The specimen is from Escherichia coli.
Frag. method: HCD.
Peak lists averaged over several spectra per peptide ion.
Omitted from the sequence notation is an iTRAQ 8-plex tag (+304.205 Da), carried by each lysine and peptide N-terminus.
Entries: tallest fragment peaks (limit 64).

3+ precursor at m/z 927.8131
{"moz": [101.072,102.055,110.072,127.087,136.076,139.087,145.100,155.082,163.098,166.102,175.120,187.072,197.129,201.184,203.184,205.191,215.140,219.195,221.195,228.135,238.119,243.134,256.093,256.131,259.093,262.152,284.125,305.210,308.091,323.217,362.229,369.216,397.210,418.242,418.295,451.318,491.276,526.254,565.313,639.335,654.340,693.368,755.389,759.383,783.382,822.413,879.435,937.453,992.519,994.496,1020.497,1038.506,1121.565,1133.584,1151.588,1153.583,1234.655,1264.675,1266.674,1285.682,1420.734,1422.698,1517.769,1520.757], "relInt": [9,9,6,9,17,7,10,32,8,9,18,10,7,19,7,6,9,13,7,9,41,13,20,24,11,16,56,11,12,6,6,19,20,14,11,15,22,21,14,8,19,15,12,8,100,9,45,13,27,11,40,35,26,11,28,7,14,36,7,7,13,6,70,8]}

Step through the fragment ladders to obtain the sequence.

Charge 3+ and m/z 927.8131 put the neutral mass of the precursor at 2780.417 Da.

y fragments, read from the C-terminus, starting with one water and one proton (19.018):
y1 175.120: +156.102 = R
y2 262.152: +87.032 = S
y 418.242: +156.090 = a mass that would fit R, or G + V
y 565.313: +147.071 = F
y 693.368: +128.055 = Q
y 822.413: +129.045 = E
y 879.435: +57.022 = G
y 992.519: +113.084 = L/I
y 1121.565: +129.046 = E
y 1234.655: +113.090 = L/I
y 1420.734: +186.079 = a mass that would fit W, or A + D, or E + G
y 1517.769: +97.035 = P
Step from the final y ion to the whole peptide (MH+): 1263.66 = a gap of unknown composition

Take a proton (1.007) as the start and read the b series from the N-terminus:
b1 362.229: +361.222 = G with the terminal +304.21
b2 491.276: +129.047 = E
b3 654.340: +163.064 = Y
b4 783.382: +129.042 = E
b6 937.453: +154.071 = a mass that would fit G + P
b7 1038.506: +101.053 = T
b8 1151.588: +113.082 = L/I
b9 1264.675: +113.087 = L/I

Combined: GEYE<154.071>TLLP<186.079>LELGEQF<156.090>SR. These steps give only the mass of each gap. Leu and Ile weigh the same, so both are written L.

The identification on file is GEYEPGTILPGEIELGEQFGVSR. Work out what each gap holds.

- PG: calculated 154.074, observed 154.071
- GE: calculated 186.064, observed 186.079
- GV: calculated 156.090, observed 156.090
The peptide's calculated mass is 2780.418 Da.

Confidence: near certain, 99%
Marked peaks: 101.072 = imm. Q, 102.055 = imm. E, 127.087 = internal PG-CO, 136.076 = imm. Y, 155.082 = internal PG, 175.120 = y1, 187.072 = internal GE, 197.129 = internal TI-H2O, 215.140 = internal TI, 238.119 = internal PGT-H2O, 243.134 = internal EI, 256.131 = internal PGT, 262.152 = y2, 284.125 = internal EPG, 305.210 = cleaved tag, 362.229 = b1, 369.216 = internal PGTI, 397.210 = internal LPGE, 418.242 = y4, 491.276 = b2, 526.254 = internal PGEIE, 565.313 = y5, 639.335 = internal PGEIEL, 654.340 = b3, 693.368 = y6, 755.389 = a4, 759.383 = y14^2+, 783.382 = b4, 822.413 = y7, 879.435 = y8, 937.453 = b6, 992.519 = y9, 1020.497 = b7-H2O, 1038.506 = b7, 1121.565 = y10, 1133.584 = b8-H2O, 1151.588 = b8, 1234.655 = y11, 1264.675 = b9, 1420.734 = y13, 1517.769 = y14